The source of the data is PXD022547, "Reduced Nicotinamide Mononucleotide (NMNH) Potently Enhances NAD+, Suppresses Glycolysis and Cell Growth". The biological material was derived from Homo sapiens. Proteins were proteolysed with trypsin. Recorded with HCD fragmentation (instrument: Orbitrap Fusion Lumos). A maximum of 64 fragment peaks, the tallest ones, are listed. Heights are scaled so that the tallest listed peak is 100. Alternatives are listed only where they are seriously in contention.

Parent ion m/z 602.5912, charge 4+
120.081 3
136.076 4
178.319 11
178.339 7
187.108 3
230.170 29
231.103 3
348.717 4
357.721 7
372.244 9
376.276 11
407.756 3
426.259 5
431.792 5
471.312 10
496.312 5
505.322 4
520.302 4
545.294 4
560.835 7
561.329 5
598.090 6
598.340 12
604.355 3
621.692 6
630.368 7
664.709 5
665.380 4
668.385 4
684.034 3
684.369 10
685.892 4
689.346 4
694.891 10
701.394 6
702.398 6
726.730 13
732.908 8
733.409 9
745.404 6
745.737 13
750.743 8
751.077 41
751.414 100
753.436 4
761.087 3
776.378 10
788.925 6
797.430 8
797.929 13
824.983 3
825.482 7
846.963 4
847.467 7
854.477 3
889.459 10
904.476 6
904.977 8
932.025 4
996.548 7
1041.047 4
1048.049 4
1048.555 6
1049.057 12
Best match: (+229.16)-WESGSLLEREEK(+229.16)EK(+229.16)
Certainty: 0.99
Other possibilities: nothing close
Monoisotopic mass: 2406.3363 Da
Error: -0.3 ppm
Explained intensity: 27%
Bonds covered: 11 of 13
Species: Homo sapiens
Observed mass: 2406.336 Da
Order not shown by the fragments: S3-G4, L7-E8
Annotated peaks: {"230.170": "cleaved tag", "376.276": "y1", "426.259": "y6+++", "431.792": "y3++", "496.312": "y4++", "505.322": "y2", "545.294": "b2", "560.835": "y5++", "598.090": "p-H2O++++", "598.340": "p-NH3++++", "621.692": "y12+++", "630.368": "y6-NH3++", "664.709": "y13+++", "689.346": "b4", "694.891": "y7-NH3++", "776.378": "b5", "889.459": "b6", "932.025": "y12++", "996.548": "y13++"}